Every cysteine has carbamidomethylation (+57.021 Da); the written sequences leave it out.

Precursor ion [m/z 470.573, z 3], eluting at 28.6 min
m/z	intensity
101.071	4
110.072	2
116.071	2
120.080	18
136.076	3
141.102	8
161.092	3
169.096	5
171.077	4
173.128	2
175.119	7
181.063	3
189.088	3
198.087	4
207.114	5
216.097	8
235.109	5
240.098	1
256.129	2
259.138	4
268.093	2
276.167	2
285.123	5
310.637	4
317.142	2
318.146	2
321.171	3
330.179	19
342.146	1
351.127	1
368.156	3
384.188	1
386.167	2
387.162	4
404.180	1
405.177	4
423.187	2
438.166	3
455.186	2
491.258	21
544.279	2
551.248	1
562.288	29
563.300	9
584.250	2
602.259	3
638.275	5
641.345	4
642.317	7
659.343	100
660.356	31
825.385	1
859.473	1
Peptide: FSTSQSLPASQTR
Match confidence: near certain
Mods: none
Molecular formula: C59H96N18O22
Share of listed intensity explained: 77%
Backbone bonds with an ion: 9 of 12
Fragment assignments: 175.119 -> y1 | 276.167 -> y2 | 491.258 -> y4 | 562.288 -> y5 | 659.343 -> y6 | 330.179 -> y6++ | 859.473 -> y8 | 235.109 -> b2 | 423.187 -> b4 | 551.248 -> b5 | 638.275 -> b6 | 259.138 -> y2-NH3 | 544.279 -> y5-H2O | 641.345 -> y6-H2O | 642.317 -> y6-NH3 | 321.171 -> y6-H2O++ | 318.146 -> b3-H2O | 405.177 -> b4-H2O | 207.114 -> a2 | 141.102 -> int(PA-CO) | 161.092 -> int(ST-CO) | 169.096 -> int(PA) | 171.077 -> int(ST-H2O) | 189.088 -> int(ST) | 198.087 -> int(SQ-H2O) | 216.097 -> int(SQ) | 256.129 -> int(PAS) | 384.188 -> int(PASQ) | 404.180 -> int(STSQ) | 101.071 -> imm. Q | 120.080 -> imm. F

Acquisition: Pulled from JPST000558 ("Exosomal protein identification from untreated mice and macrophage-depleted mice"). Species: Mus musculus. Conditions of this sample: material: plasma-derived exosomes; treatment: macrophage depletion. Enzymatic digestion was performed using trypsin. Instrument | Q Exactive.